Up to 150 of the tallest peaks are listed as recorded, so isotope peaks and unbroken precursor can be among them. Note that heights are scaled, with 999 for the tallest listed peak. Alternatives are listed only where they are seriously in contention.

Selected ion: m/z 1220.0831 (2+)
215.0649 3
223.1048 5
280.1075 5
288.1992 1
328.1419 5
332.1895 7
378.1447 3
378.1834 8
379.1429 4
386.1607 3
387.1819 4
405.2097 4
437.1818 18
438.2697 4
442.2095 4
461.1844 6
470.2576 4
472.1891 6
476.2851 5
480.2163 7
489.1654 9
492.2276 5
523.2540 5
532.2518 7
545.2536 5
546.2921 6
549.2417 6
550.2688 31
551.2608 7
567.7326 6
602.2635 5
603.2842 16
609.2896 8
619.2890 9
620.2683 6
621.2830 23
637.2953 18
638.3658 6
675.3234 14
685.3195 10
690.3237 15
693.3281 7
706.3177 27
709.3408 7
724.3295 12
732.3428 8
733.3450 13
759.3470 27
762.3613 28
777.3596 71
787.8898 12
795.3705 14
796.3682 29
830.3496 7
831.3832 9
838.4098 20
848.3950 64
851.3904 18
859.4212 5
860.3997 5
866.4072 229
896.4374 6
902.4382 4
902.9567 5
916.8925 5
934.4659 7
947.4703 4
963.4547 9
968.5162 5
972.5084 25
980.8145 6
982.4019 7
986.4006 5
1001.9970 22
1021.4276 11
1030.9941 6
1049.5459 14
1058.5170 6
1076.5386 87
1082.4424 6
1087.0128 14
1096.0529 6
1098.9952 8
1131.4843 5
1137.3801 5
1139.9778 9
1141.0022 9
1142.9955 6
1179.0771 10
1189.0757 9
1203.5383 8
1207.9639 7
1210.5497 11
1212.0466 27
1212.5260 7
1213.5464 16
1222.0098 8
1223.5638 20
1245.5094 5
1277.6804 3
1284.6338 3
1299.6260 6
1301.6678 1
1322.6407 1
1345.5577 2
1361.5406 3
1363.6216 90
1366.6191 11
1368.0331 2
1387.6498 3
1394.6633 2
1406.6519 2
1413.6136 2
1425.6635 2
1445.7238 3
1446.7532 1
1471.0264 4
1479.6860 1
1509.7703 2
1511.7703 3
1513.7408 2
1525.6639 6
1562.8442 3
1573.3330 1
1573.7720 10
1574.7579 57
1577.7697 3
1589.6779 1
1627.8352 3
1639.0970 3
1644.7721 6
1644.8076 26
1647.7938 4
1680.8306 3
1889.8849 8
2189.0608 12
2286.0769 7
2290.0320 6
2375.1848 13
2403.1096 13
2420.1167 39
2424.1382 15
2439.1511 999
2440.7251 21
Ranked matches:
1. SYWLSSAAPLPM[Oxidation]M[Oxidation]PLSEEEIR | firm
Mods: oxidation on M12 and oxidation on M13
Bonds covered: 14 of 20
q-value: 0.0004
Protein match: Collagen alpha-4(IV) chain (Col4a4, Q9QZR9)
Measured neutral mass: 2438.152 Da
Residues whose order the peaks leave open: S1-Y2, P11-M13, P14-L15, I20-R21
Matched peaks: 223.1048 a2; 288.1992 y2; 437.1818 b3; 532.2518 b4-H2O; 546.2921 y4; 550.2688 b4; 602.2635 internal PLPM[Oxidation]M[Oxidation]; 619.2890 b5-H2O; 637.2953 b5; 675.3234 y5; 706.3177 b6-H2O; 724.3295 b6; 762.3613 y6; 777.3596 b7-H2O; 795.3705 b7; 838.4098 a8; 848.3950 b8-H2O; 866.4072 b8; 963.4547 b9; 972.5084 y8; 1001.9970 y18^2; 1058.5170 b10-H2O; 1076.5386 b10; 1299.6260 y11-CH4SO; 1363.6216 y11; 1509.7703 y13-CH4SO; 1573.7720 y13; 1644.8076 y14; 1889.8849 y17; 2189.0608 y19; 2439.1511 precursor

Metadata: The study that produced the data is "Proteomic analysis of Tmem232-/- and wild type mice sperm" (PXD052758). Organism: Mus musculus. Conditions of this sample: material: sperm from caudal epididymis; time: 8 weeks old; multiplexed genotypes: Tmem232 knockout and wild type. Digestion enzyme: trypsin. Run on timsTOF Pro. Processing: isotope clusters collapsed and converted to charge 1; other peaks left as measured.